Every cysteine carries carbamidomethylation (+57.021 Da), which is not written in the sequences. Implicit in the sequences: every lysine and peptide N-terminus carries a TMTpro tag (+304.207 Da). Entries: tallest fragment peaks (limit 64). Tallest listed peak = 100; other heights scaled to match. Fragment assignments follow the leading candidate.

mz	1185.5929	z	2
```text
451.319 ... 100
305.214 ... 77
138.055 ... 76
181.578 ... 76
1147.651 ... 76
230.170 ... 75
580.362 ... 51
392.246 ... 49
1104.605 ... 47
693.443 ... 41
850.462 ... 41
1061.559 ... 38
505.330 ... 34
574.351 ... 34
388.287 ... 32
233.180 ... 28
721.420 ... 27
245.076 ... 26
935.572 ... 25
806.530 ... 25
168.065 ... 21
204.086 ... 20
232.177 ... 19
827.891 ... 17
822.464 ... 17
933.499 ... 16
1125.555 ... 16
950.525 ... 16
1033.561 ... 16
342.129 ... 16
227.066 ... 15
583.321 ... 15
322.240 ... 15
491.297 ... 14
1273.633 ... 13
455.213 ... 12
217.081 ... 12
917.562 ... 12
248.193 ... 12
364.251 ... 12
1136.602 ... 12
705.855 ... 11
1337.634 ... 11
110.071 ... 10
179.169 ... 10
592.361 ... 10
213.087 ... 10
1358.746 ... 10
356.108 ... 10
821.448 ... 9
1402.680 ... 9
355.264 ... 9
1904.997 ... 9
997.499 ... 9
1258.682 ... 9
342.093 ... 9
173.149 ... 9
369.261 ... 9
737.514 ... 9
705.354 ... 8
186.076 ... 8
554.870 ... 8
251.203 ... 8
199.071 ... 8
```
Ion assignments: 451.319 is y1, 305.214 is tag ion, 1147.651 is y7, 580.362 is y2, 392.246 is b1, 693.443 is y3, 850.462 is b5-H3PO4, 505.330 is b2, 574.351 is b3-H3PO4, 721.420 is b4-H3PO4, 935.572 is y5, 806.530 is y4, 1125.555 is b7-H3PO4, 342.129 is int(PDE), 455.213 is int(PDEL), 917.562 is y5-H2O, 364.251 is a1, 1136.602 is precursor-H3PO4^2+, 1337.634 is b9-H3PO4, 1358.746 is y9-CH4SO, 997.499 is b6-H3PO4, 1258.682 is y8-NH3
Likeliest peptide: SLS(ph)FEM(ox)QPDELLEK (prob. 99%)
Mods: phosphorylation on S3 and oxidation on M6
Calculated monoisotopic mass: 2369.1723 Da
Error: -0.4 ppm
Matched intensity: 46%
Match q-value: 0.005
Source protein: Influenza virus NS1A-binding protein homolog (Ivns1abp, Q920Q8)
Observed mass: 2369.171 Da

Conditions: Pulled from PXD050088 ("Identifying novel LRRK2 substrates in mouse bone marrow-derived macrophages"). Sample organism: Mus musculus. Experimental condition: material: bone marrow-derived macrophages. Protease used: trypsin. The fragmentation method was HCD, and the measurements were made on Orbitrap Eclipse.